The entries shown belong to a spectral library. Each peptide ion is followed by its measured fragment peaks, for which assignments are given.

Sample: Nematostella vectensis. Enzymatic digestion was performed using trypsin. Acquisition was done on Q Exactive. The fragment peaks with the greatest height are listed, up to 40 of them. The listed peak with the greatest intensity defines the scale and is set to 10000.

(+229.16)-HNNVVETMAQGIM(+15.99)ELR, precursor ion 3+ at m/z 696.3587
* 101.071 (468) "imm(Q)"
* 102.055 (467) "imm(E)"
* 104.053 (818) "imm(M)"
* 110.071 (1320) "imm(H)"
* 120.081 (789)
* 175.118 (1769) "y1+"
* 176.159 (442)
* 205.100 (436)
* 213.086 (781)
* 230.169 (2905) "tag ion"
* 241.139 (787) "b2++"
* 248.180 (1196)
* 263.138 (595)
* 287.190 (1442)
* 312.154 (533)
* 367.227 (765) "b1+"
* 376.275 (992)
* 406.264 (2168)
* 434.259 (4744)
* 550.291 (580)
* 567.318 (1906) "a3+"
* 595.312 (10000) "b3+"
* 649.359 (968)
* 666.386 (4456) "a4+"
* 670.385 (1705) "y6-CH4SO+"
* 694.381 (8042) "b4+"
* 734.385 (892) "y6+"
* 765.454 (464) "a5+"
* 793.449 (2661) "b5+"
* 798.445 (1017) "y7-CH4SO+"
* 869.480 (1841) "y8-CH4SO+"
* 922.491 (1924) "b6+"
* 933.477 (666) "y8+"
* 1000.519 (592) "y9-CH4SO+"
* 1005.528 (2291) "b7-H2O+"
* 1023.536 (977) "b7+"
* 1101.567 (637) "y10-CH4SO+"
* 1230.612 (560) "y11-CH4SO+"
* 1234.701 (593)
* 1373.817 (616)
Est. probability: 0.99

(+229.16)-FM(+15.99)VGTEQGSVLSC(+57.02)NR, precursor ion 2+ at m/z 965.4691
* 112.087 (211) "imm(R-NH3)"
* 138.054 (360)
* 140.047 (1732)
* 164.047 (233)
* 168.065 (466)
* 175.118 (742) "y1+"
* 176.159 (547)
* 182.057 (231)
* 188.159 (228)
* 204.086 (227)
* 230.169 (2695) "tag ion"
* 248.180 (254)
* 266.078 (319)
* 272.135 (244) "y2-NH3+"
* 284.088 (237)
* 307.104 (485)
* 325.114 (247)
* 349.242 (1548) "a1+"
* 355.193 (233)
* 376.274 (240)
* 377.237 (986) "b1+"
* 460.274 (652) "b2-CH4SO+"
* 505.332 (394)
* 524.273 (349) "b2+"
* 536.222 (288) "y4+"
* 559.343 (262) "b3-CH4SO+"
* 911.956 (285)
* 933.470 (582) "p-CH4SO++"
* 958.457 (315)
* 1020.484 (261) "y9+"
* 1149.523 (212) "y10+"
* 1307.594 (430) "y12+"
* 1407.669 (376)
* 1489.703 (212) "y14-CH4SO+"
* 1490.703 (728)
* 1637.775 (312)
* 1691.790 (211)
* 1708.809 (906)
* 1848.924 (671)
* 1866.934 (10000)
Est. probability: 0.99